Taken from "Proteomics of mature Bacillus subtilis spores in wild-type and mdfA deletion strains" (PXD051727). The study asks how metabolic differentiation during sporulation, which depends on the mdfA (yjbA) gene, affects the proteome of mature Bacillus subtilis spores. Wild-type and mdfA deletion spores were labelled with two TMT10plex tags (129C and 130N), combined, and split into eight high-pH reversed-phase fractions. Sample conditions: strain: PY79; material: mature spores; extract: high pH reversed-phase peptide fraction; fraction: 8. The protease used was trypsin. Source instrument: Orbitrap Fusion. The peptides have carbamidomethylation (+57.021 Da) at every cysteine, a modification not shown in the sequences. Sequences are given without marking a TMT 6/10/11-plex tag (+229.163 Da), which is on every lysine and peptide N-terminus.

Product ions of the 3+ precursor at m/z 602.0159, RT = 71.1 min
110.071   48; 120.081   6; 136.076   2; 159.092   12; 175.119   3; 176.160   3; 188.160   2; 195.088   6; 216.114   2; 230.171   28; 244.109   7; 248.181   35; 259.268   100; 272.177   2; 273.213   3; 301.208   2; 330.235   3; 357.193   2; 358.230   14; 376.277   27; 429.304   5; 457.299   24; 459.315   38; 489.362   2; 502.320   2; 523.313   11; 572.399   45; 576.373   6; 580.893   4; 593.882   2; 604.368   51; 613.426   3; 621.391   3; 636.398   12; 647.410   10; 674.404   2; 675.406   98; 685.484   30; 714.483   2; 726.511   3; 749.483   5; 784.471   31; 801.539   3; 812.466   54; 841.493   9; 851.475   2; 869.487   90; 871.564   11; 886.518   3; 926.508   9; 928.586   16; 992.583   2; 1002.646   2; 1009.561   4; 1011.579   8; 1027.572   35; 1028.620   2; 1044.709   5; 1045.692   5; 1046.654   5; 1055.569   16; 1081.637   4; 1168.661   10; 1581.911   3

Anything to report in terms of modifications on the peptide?
Yes, report oxidation on M10.

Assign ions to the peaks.
376.277 -> y1, 523.313 -> y2, 636.398 -> y3, 749.483 -> y4, 992.583 -> y6, 358.230 -> b1, 457.299 -> b2, 604.368 -> b3, 675.406 -> b4, 812.466 -> b5, 869.487 -> b6, 1055.569 -> b7, 1168.661 -> b8, 459.315 -> y2-CH4SO, 572.399 -> y3-CH4SO, 685.484 -> y4-CH4SO, 871.564 -> y5-CH4SO, 928.586 -> y6-CH4SO, 851.475 -> b6-H2O, 330.235 -> a1, 429.304 -> a2, 576.373 -> a3, 647.410 -> a4, 784.471 -> a5, 841.493 -> a6, 1027.572 -> a7, 195.088 -> internal HG, 216.114 -> internal GW-CO, 244.109 -> internal GW, 357.193 -> internal GWL, 110.071 -> imm H, 120.081 -> imm F, 159.092 -> imm W, 230.171 -> intact tag

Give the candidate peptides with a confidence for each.
QVFAHGWLLM(ox)K - 99%

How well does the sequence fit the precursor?
Calculation gives m/z 602.0163, hence an error of -0.7 ppm.

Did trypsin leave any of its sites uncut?
None.

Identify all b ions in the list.
b1, b2, b3, b4, b5, b6, b7 and b8.

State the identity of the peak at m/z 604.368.
The peak at m/z 604.368 belongs to b3, i.e. the first 3 residues (QVF), charge 1+.